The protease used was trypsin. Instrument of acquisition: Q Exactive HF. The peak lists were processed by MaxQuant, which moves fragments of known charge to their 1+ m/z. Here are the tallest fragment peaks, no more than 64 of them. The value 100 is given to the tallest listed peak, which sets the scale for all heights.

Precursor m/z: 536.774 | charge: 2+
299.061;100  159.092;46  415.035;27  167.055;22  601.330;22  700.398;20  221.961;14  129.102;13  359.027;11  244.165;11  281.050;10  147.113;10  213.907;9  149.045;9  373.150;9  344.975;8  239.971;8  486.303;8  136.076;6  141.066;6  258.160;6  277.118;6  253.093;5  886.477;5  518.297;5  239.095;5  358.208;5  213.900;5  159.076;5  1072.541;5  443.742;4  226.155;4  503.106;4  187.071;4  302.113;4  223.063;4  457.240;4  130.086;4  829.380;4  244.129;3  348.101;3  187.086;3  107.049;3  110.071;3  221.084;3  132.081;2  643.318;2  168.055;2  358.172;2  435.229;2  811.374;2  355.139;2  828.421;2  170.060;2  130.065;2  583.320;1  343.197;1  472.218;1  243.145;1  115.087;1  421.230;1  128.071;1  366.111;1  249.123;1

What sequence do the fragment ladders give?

The precursor m/z of 536.774 at charge 2+ translates to a neutral mass of 1071.533 Da.

y series from the C-terminal end, starting value H2O + H+ (19.018):
y1 147.113: +128.095 = K
y2 244.165: +97.052 = P
y3 358.208: +114.043 = N
y4 486.303: +128.095 = K
y5 601.330: +115.027 = D
y6 700.398: +99.068 = V
y7 886.477: +186.079 = W
Beyond the last y ion, up to the whole peptide (MH+): 186.06 = a gap consistent with W, or A + D, or E + G

Reading the b ions from the N-terminus, with a proton (1.007) as the start:
b(n) 187.071: +186.064 = a gap consistent with W, or A + D, or E + G
b(n) 373.150: +186.079 = W
b(n) 472.218: +99.068 = V
b(n) 829.380: +357.162 = a stretch of undetermined residues
From the last b ion to the whole peptide (MH+, less water): 225.15 = a gap consistent with K + P

What the steps support is [gap 186.064]WVDKNPK; they leave the rest open.

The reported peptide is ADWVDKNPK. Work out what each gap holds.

- AD: calculated 186.064, observed 186.064
Total: 1071.535 Da calculated, 1071.533 Da from the precursor.

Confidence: 99%
Fragment annotation: 129.102 is y(1)-H2O, 130.086 is y(1)-NH3, 147.113 is y(1), 159.076 is a(2), 159.092 is W immonium, 187.071 is b(2), 226.155 is y(2)-H2O, 244.165 is y(2), 343.197 is int. VDK, 355.139 is b(3)-H2O, 358.172 is b(6)^2, 358.208 is y(3), 373.150 is b(3), 435.229 is y(7)-NH3^2, 443.742 is y(7)^2, 457.240 is int. VDKN, 472.218 is b(4), 486.303 is y(4), 583.320 is y(5)-H2O, 601.330 is y(5), 700.398 is y(6), 811.374 is b(7)-H2O, 829.380 is b(7), 886.477 is y(7), 1072.541 is p